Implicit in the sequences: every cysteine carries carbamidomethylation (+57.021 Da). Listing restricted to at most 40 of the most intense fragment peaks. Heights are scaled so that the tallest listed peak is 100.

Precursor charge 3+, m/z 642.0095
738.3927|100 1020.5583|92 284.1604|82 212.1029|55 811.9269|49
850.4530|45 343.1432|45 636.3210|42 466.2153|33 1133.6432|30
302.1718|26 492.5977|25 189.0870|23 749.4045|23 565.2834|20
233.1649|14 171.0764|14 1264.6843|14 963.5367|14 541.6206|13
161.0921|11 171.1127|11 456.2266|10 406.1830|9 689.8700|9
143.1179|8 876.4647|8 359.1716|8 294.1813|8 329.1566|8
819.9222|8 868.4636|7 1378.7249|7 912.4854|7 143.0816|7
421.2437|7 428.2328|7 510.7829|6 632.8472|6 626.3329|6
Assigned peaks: 143.1179 [IG-CO internal], 161.0921 [a2], 171.0764 [b2-H2O], 171.1127 [IG internal], 189.0870 [b2], 212.1029 [PN internal], 284.1604 [b3-H2O], 302.1718 [b3], 329.1566 [y3], 343.1432 [PNM internal], 359.1716 [FPN internal], 456.2266 [PNMI internal], 466.2153 [y4], 510.7829 [y10^2], 541.6206 [y15^3], 565.2834 [y5], 626.3329 [PNMIGL internal], 632.8472 [y12^2], 636.3210 [y6], 689.8700 [y13^2], 738.3927 [y14^2], 749.4045 [y7], 811.9269 [y15^2], 850.4530 [y8], 868.4636 [y16^2], 963.5367 [y9], 1020.5583 [y10], 1133.6432 [y11], 1264.6843 [y12], 1378.7249 [y13]
Sequence: STIFPNMIGLTIAVHN[Ammonia-loss]GR (prob. 70%)

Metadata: Sample details: method: data-dependent acquisition. The protein sample was treated with trypsin for digestion. Ion dissociation was performed by HCD.